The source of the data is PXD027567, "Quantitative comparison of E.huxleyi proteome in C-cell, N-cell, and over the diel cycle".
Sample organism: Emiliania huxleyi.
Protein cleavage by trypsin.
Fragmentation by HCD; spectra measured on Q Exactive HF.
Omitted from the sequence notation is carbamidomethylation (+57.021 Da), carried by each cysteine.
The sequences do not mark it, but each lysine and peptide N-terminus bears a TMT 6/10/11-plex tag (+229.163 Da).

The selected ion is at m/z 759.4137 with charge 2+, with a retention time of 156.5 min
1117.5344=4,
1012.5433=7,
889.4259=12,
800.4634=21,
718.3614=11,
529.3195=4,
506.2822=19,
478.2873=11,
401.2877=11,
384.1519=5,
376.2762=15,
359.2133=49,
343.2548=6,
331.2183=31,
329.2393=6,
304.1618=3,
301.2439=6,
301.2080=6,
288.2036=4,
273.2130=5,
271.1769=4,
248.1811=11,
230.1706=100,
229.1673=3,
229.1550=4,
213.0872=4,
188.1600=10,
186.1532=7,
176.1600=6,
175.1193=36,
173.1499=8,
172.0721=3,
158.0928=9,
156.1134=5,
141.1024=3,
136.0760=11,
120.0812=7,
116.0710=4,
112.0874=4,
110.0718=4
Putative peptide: EFPDGNVELLR, probability 0.99
Modified residues: only the fixed ones; Chemical formula: C65[13C]4H109N16[15N]O21; Intensity explained: 73%; Termini: one end was not made by the enzyme; Order not fixed by the main ion series: P3-D4, G5-N6, V7-E8
Identified fragments: 112.0874 (imm R-NH3), 120.0812 (imm F), 158.0928 (y(1)-NH3), 172.0721 (internal GN), 175.1193 (y(1)), 213.0872 (internal PD), 230.1706 (whole tag), 271.1769 (y(2)-NH3), 288.2036 (y(2)), 331.2183 (a(1)), 359.2133 (b(1)), 384.1519 (internal PDGN), 401.2877 (y(3)), 478.2873 (a(2)), 506.2822 (b(2)), 718.3614 (b(4)), 800.4634 (y(7)), 889.4259 (b(6)), 1012.5433 (y(9)), 1117.5344 (b(8))